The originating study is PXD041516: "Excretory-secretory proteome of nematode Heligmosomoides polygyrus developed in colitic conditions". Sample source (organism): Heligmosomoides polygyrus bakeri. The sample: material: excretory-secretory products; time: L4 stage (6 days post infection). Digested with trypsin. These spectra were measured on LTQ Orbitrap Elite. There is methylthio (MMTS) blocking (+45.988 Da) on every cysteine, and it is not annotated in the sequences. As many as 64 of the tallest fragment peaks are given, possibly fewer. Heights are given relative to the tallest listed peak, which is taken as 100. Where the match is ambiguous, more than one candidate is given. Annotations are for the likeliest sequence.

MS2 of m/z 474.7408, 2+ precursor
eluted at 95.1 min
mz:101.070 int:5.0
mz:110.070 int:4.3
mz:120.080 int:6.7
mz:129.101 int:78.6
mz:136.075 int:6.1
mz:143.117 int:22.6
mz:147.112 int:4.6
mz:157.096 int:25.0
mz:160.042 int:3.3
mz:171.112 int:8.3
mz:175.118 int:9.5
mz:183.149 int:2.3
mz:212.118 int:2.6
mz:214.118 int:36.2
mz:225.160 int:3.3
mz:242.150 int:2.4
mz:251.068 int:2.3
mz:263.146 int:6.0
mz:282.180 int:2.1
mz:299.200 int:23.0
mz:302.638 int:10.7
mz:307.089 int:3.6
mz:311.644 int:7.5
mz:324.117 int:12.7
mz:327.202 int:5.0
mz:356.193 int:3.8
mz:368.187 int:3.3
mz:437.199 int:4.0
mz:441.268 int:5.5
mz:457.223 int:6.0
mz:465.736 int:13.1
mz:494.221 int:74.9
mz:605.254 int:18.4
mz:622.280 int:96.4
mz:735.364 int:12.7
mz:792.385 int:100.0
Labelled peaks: {"175.118": "y1 +R", "324.117": "y2 +C", "437.199": "y3 +I", "494.221": "y4 +G", "622.280": "y5 +Q", "311.644": "y5 2+", "735.364": "y6 +L", "368.187": "y6 2+", "792.385": "y7 +G", "157.096": "b2 +GV", "214.118": "b3 +G", "327.202": "b4 +L", "307.089": "y2-NH3", "605.254": "y5-NH3", "129.101": "a2", "465.736": "prec-H2O 2+", "143.117": "int. GL-CO", "171.112": "int. GL", "242.150": "int. LQ", "356.193": "int. GLQG", "101.070": "imm Q"}
Peptide: GVGLQGICR
Assignment confidence: confident, 99%
Modifications: only the fixed ones | Formula: C38H69N13O11S2 | Calculated monoisotopic mass: 947.4681 Da | Matched intensity: 86% | Backbone bonds with an ion: 7 of 8 | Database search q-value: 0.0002 | Specificity: one end was not made by the enzyme | Residues the ladder does not order: G1-V2